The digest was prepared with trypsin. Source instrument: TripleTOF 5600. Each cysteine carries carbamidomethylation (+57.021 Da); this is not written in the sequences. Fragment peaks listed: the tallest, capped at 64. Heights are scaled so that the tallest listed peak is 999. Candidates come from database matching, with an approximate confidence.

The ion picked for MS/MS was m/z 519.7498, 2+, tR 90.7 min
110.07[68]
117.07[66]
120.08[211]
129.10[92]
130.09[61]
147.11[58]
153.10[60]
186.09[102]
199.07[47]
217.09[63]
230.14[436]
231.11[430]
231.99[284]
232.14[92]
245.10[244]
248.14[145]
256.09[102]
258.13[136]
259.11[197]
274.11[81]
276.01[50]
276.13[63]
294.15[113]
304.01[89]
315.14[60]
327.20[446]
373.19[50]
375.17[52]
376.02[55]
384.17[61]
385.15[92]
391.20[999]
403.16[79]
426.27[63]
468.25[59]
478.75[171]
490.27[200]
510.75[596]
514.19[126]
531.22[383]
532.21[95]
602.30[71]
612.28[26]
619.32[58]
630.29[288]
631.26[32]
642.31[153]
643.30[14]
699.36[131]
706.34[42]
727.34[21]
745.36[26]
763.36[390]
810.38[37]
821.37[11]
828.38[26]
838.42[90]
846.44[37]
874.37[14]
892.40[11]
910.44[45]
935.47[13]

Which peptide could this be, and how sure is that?
QFGSEVPM[+15.9949]K, 99%

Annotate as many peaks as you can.
- 391.20: y3
- 510.75: parent-H2O^2+
- 327.20: y3-CH4SO
- 763.36: y7
- 531.22: b5-H2O
- 630.29: b6-H2O
- 245.10: internal-PM[+15.9949]
- 120.08: F immonium
- 490.27: y4
- 259.11: b2-NH3
- 248.14: a2
- 258.13: b2-H2O
- 699.36: y7-CH4SO
- 294.15: y2
- 532.21: b5-NH3
- 129.10: y1-H2O
- 403.16: b4-NH3
- 276.13: b2
- 426.27: y4-CH4SO
- 130.09: y1-NH3
- 315.14: b3-H2O
- 147.11: y1
- 619.32: y5
- 373.19: y3-H2O
- 910.44: y8
- 706.34: y6
- 846.44: y8-CH4SO
- 745.36: b7
- 727.34: b7-H2O
- 874.37: b8-H2O
- 892.40: b8